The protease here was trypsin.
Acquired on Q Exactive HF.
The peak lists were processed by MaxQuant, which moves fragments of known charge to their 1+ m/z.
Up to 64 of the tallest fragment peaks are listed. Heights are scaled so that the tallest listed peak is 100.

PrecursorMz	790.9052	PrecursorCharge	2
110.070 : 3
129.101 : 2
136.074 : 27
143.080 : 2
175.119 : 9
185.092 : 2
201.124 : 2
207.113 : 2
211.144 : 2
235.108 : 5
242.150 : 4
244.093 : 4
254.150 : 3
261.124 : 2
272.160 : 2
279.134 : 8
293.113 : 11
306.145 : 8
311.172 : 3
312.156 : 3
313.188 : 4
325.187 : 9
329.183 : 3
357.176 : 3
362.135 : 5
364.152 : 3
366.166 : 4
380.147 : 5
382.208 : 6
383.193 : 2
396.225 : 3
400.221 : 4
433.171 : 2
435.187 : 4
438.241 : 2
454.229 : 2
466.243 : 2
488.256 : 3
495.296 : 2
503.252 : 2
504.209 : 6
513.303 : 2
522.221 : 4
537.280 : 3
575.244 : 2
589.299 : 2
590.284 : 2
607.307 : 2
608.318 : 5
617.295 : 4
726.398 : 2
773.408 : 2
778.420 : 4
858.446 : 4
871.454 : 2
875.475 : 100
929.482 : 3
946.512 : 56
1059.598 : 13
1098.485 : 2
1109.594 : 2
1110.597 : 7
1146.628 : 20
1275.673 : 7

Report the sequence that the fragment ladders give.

Precursor (2+) at m/z 790.9052: neutral mass 1579.796 Da.

y-ion ladder, read starting at the C-terminus, from H2O plus a proton (19.018):
y1 175.119: +156.101 = R
y3 466.243: +291.124 = a gap that could be Q + Y
y4 537.280: +71.037 = A
y5 608.318: +71.038 = A
y7 778.420: +170.102 = a gap that could be A + V, or G + L/I
y8 875.475: +97.055 = P
y9 946.512: +71.037 = A
y10 1059.598: +113.086 = L/I
y11 1146.628: +87.030 = S
y12 1275.673: +129.045 = E
From the final y ion to the full peptide (MH+): 305.13 = an unresolved gap

Here is the b series, read from the N-terminus and starting from a proton (1.007):
b2 143.080: +142.073 = perhaps A + A
b3 306.145: +163.065 = Y
b4 435.187: +129.042 = E
b5 522.221: +87.034 = S

Partial sequence: (142.073 Da)YESLAP(170.102 Da)AA(291.124 Da)R. Read L as L or I.

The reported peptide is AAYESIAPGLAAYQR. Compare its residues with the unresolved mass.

142.073: AA, 142.074 by calculation
170.102: GL, 170.106 by calculation
291.124: YQ, 291.122 by calculation
Calculated mass 1579.799 Da; observed 1579.796 Da.

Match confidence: 0.99
Fragment ions:
136.074,immonium Y
143.080,b2
175.119,y1
201.124,internal SI
207.113,internal AY-CO
235.108,internal AY
242.150,internal GLA
254.150,internal SIA-H2O
272.160,internal SIA
293.113,internal YE
306.145,b3
313.188,internal GLAA
362.135,internal YES-H2O
364.152,internal AYE
380.147,internal YES
435.187,b4
438.241,y8^2+
466.243,y3
504.209,b5-H2O
522.221,b5
537.280,y4
608.318,y5
617.295,b6-H2O
778.420,y7
858.446,y8-NH3
875.475,y8
929.482,y9-NH3
946.512,y9
1059.598,y10
1146.628,y11
1275.673,y12